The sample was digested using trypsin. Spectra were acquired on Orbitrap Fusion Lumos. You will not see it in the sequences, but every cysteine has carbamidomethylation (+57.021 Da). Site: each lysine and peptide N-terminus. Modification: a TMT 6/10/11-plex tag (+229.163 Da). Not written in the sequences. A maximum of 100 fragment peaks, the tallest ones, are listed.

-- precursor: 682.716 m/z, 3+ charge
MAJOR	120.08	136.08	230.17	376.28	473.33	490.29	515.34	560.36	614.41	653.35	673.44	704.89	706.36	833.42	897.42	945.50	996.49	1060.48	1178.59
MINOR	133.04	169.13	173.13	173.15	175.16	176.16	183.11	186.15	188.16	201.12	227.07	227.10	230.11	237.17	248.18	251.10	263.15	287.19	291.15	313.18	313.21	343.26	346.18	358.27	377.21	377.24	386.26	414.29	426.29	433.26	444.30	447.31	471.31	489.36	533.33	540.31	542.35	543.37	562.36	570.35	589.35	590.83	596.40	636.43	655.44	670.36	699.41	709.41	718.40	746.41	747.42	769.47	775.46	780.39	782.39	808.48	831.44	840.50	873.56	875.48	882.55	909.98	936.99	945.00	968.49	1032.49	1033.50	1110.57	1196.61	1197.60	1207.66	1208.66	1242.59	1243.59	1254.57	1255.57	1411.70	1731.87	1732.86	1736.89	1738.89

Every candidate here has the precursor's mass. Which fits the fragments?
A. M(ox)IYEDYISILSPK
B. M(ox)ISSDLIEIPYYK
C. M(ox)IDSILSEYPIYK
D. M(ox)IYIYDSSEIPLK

A, that is, M(ox)IYEDYISILSPK.

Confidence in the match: 0.99
Matched peaks:
* 136.08 = imm. Y
* 230.17 = whole tag
* 237.17 = y2++
* 358.27 = y1-H2O+
* 376.28 = y1+
* 377.21 = b1+
* 426.29 = b2-CH4SO+
* 473.33 = y2+
* 490.29 = b2+
* 542.35 = y3-H2O+
* 560.36 = y3+
* 589.35 = b3-CH4SO+
* 653.35 = b3+
* 655.44 = y4-H2O+
* 673.44 = y4+
* 718.40 = b4-CH4SO+
* 782.39 = b4+
* 833.42 = b5-CH4SO+
* 873.56 = y6+
* 897.42 = b5+
* 996.49 = b6-CH4SO+
* 1032.49 = a6+
* 1033.50 = a6+ isotope
* 1060.48 = b6+
* 1196.61 = b8-CH4SO+
* 1197.60 = b8-CH4SO+ isotope
* 1242.59 = b8-H2O+